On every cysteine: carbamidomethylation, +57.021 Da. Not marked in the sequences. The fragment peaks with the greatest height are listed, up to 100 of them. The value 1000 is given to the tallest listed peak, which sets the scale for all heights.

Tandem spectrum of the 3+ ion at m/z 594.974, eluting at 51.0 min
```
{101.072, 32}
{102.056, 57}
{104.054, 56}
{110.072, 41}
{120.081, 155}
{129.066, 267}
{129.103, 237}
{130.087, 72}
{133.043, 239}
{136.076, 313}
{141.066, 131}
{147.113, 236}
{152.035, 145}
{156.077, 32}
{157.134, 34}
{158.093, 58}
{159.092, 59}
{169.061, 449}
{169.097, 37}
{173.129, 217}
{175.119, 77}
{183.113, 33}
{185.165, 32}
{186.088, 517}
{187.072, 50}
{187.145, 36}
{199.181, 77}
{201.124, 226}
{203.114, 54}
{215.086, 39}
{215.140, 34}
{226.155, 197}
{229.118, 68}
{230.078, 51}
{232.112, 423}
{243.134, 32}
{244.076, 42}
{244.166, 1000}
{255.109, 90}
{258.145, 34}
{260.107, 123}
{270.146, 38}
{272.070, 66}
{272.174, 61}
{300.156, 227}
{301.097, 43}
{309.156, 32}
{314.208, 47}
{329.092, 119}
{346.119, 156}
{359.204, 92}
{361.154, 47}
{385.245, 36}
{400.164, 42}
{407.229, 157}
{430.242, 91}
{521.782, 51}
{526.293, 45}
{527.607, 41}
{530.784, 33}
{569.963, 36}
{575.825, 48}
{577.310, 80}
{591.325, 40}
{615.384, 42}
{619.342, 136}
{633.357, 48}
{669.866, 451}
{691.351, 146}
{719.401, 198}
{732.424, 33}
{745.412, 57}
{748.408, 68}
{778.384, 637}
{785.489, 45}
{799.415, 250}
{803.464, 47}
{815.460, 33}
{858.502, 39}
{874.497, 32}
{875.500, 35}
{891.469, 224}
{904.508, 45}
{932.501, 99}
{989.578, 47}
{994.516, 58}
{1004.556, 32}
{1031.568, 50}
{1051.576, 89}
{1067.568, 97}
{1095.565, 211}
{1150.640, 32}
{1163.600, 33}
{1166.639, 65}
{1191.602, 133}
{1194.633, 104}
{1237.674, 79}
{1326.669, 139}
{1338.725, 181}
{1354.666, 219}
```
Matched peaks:
| m/z | ion |
|---|---|
| 147.11 | y1 +K |
| 244.17 | y2 +P |
| 748.41 | y6 |
| 904.51 | y7 +R |
| 1051.58 | y8 +F |
| 526.29 | y8++ |
| 1150.64 | y9 +V |
| 575.83 | y9++ |
| 1237.67 | y10 +S |
| 619.34 | y10++ |
| 1338.73 | y11 +T |
| 669.87 | y11++ |
| 719.40 | y12++ +V |
| 799.42 | y13++ +C |
| 186.09 | b2 +GQ |
| 346.12 | b3 +C |
| 129.10 | y1-H2O |
| 130.09 | y1-NH3 |
| 226.16 | y2-H2O |
| 169.06 | b2-NH3 |
| 329.09 | b3-NH3 |
| 158.09 | a2 |
| 361.15 | CVT internal |
| 101.07 | imm. Q |
| 104.05 | imm. M |
| 120.08 | imm. F |
| 133.04 | imm. C(cam) |
Peptide call: GQCVTSVFRPLM[+15.9949]FPK (confidence 99%)
Chemical formula: C80H127N21O21S2 | Calculated monoisotopic mass: 1781.8957 Da | Backbone bonds with an ion: 10 of 14 | Neutral mass: 1781.900 Da | Order not fixed by the main ion series: G1-Q2, P10-F13
Probable co-eluting peptide: SILAAVSAIQSK/2 at m/z 594.36, with b2 201.12, b3 314.21, b4 385.25, y6 633.36, y7 732.42, y8 803.46, y9 874.50

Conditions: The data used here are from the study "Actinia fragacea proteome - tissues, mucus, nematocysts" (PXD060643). The biological source of the sample is Actinia fragacea. Experimental condition: extract: SDT buffer protein extract, trypsin digest. Proteolytic enzyme: trypsin. The fragmentation method was HCD, and the measurements were made on Q Exactive HF.